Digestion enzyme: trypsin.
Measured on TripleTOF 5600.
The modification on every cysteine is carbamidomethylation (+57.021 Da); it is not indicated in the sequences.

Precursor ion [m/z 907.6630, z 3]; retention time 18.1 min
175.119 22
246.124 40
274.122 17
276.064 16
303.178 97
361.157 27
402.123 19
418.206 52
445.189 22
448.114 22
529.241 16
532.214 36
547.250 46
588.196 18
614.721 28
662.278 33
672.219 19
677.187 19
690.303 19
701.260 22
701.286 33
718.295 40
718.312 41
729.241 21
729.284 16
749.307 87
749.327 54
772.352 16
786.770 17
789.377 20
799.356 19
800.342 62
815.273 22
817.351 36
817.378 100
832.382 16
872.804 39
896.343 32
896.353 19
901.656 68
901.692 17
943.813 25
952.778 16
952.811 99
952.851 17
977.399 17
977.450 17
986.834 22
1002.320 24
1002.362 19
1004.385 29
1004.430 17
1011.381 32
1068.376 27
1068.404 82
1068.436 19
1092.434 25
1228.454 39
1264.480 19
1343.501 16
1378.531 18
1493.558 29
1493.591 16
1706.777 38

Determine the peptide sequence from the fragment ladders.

The precursor appears at m/z 907.6630 with charge 3+; its neutral mass is 2719.967 Da.

y ladder from the C-terminus, baseline water + proton = 19.018:
y1 175.119: +156.101 = R
y2 303.178: +128.059 = Q
y3 418.206: +115.028 = D
y4 547.250: +129.044 = E
y5 662.278: +115.028 = D
y6 749.307: +87.029 = S
y7 896.343: +147.036 = M(+15.99)
y8 1011.381: +115.038 = D
How far from the last y ion to MH+? 1709.59 = a gap, left open

b series, read from the N-terminus, starting from a proton (1.007):
b2 274.122: +273.115 = a gap consistent with C(+57.02) + L/I, or S + W
b3 361.157: +87.035 = S
b5 532.214: +171.057 = a gap consistent with G + N
b6 718.295: +186.081 = W
b7 817.378: +99.083 = V
b8 977.399: +160.021 = C(+57.02)
b9 1092.434: +115.035 = D
b11 1264.480: +172.046 = a gap consistent with D + G
b12 1378.531: +114.051 = N
b13 1493.558: +115.027 = D

From b 1493.558, y 1011.381 and the neutral mass: 217.04 = a gap consistent with C(+57.02) + G

Result: {273.115}S{171.057}WVCD{172.046}ND{217.04}DM[Oxidation]SDEDQR, incomplete where a mass is shown.

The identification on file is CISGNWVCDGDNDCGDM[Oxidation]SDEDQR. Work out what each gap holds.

273.115 = C[Carbamidomethyl]I (calculated 273.115)
171.057 = GN (calculated 171.064)
172.046 = GD (calculated 172.048)
217.04 = C[Carbamidomethyl]G (calculated 217.052)
Total: 2719.948 Da calculated, 2719.967 Da from the precursor.

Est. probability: 99%
Identified fragments: y1 (175.12) | a2 (246.12) | b2 (274.12) | internal CD (276.06) | y2 (303.18) | b3 (361.16) | y3 (418.21) | internal CDGD (448.11) | y4-18 (529.24) | b5 (532.21) | y4 (547.25) | y10(2+) (614.72) | y5 (662.28) | y11(2+) (672.22) | a6 (690.30) | b6-17 (701.26) | b6 (718.30) | y12(2+) (729.24) | y6 (749.31) | y13(2+) (786.77) | a7 (789.38) | b7-18 (799.36) | b7-17 (800.34) | y14(2+) (815.27) | b7 (817.38) | y15(2+) (872.80) | y7 (896.34) | precursor-18(3+) (901.66) | y16-18(2+) (943.81) | y16(2+) (952.81) | b8 (977.40) | y17(2+) (1002.32) | y8 (1011.38) | y9 (1068.38) | b9 (1092.43) | b11 (1264.48) | b12 (1378.53) | b13 (1493.56)